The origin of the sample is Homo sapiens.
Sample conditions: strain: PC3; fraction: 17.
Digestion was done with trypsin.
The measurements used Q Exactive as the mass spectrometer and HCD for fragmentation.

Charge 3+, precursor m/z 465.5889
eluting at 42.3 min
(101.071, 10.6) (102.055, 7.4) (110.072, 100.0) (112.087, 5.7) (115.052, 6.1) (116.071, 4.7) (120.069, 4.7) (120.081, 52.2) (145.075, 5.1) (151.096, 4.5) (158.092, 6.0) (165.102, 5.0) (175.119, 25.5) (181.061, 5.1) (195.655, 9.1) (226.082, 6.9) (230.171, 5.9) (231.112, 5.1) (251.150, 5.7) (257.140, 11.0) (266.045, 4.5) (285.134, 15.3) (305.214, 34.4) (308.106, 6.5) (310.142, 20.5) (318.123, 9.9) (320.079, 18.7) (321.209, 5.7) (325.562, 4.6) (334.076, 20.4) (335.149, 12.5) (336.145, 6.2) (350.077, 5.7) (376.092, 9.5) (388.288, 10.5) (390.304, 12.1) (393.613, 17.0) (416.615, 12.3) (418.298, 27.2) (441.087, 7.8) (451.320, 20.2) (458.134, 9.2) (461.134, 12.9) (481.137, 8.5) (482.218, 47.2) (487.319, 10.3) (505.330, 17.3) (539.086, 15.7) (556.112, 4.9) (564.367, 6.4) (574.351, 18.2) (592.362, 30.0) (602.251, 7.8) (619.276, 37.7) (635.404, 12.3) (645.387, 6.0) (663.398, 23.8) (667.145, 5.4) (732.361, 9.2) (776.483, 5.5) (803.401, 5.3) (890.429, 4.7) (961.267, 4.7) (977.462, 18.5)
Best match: [TMTpro]-ISSALHFC[Carbamidomethyl]R (0.99)
Cleavages seen: 8 of 8
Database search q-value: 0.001
Source protein: Corrinoid adenosyltransferase MMAB (MMAB, Q96EY8)
Location: 178-186
Organism: Homo sapiens
Observed mass: 1393.745 Da
Residues the ladder does not order: none
Marked peaks: immonium H at 110.072, immonium R-17 at 112.087, immonium F at 120.081, y1-17 at 158.092, y1 at 175.119, internal LH at 251.150, internal HF-28 at 257.140, internal HF at 285.134, whole tag at 305.214, internal FC[Carbamidomethyl] at 308.106, y4^2 at 310.142, y2-17 at 318.123, y2 at 335.149, a1 at 390.304, b1 at 418.298, y3 at 482.218, b2-18 at 487.319, b2 at 505.330, a3 at 564.367, b3-18 at 574.351, b3 at 592.362, y4-17 at 602.251, y4 at 619.276, a4 at 635.404, b4-18 at 645.387, b4 at 663.398, y5 at 732.361, b5 at 776.483, y6 at 803.401, y7 at 890.429, y8 at 977.462